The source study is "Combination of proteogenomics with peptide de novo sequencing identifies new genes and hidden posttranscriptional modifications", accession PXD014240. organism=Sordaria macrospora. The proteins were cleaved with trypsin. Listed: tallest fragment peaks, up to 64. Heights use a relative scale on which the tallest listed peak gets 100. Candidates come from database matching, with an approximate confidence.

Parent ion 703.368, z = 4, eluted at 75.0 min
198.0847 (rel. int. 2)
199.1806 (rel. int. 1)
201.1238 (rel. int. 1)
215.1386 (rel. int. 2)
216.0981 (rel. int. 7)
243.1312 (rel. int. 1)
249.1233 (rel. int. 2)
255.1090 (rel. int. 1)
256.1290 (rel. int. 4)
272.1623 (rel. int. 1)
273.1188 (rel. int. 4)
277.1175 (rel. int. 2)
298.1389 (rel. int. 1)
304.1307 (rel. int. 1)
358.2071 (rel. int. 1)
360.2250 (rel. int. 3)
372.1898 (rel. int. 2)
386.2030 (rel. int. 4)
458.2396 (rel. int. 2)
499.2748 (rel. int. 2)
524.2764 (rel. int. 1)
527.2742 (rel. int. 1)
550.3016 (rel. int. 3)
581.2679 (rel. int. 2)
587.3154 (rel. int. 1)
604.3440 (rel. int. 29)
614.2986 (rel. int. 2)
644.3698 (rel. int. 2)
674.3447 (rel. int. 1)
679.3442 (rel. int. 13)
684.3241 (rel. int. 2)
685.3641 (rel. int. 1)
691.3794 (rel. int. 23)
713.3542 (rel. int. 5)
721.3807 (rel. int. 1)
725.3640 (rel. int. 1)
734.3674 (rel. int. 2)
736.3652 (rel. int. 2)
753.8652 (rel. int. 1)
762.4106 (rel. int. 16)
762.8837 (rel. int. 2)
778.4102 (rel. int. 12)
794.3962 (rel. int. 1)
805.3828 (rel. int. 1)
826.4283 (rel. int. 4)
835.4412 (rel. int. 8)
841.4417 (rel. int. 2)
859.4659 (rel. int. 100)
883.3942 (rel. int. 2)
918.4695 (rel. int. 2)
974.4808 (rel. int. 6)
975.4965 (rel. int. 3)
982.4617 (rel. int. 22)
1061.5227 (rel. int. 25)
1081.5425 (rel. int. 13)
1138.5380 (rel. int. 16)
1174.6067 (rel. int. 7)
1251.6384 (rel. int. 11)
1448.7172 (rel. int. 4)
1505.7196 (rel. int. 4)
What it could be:
* VAEHLEVGM(ox)VGINTGLISDPASPFGGVK: confident, 99%
PTMs: oxidation on M9 | Molecular formula: C124H200N32O40S | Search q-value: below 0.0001 | Protein's organism: Sordaria macrospora | Neutral mass: 2809.443 Da | Order not shown by the fragments: V1-L5, N13-L16, P23-F24, G25-K28
Explained peaks: y(9) 859.4659, y(6) 604.3440, y(11) 1061.5227, y(7) 691.3794, b(9) 982.4617, b(11) 1138.5380, y(8) 762.4106, b(6) 679.3442, b(10) 1081.5425, b(7) 778.4102, b(12) 1251.6384, b(8) 835.4412, int(NT) 216.0981, y(12) 1174.6067, y(10) 974.4808, int(PAS) 256.1290, int(GINT) 386.2030, int(NTG) 273.1188, b(15)-H2O 1505.7196, b(14)-H2O 1448.7172, b(5) 550.3016, y(4) 360.2250, b(9)-CH4SO 918.4695, int(PFGGV) 458.2396, y(9)-H2O 841.4417, int(LE-CO) 215.1386, y(7)-NH3 674.3447, int(VGM(ox)) 304.1307, a(3) 272.1623, b(15)-NH3++ 753.8652, y(6)-NH3 587.3154, int(NTG-H2O) 255.1090, int(LE) 243.1312, b(14)-NH3++ 725.3640, int(IS) 201.1238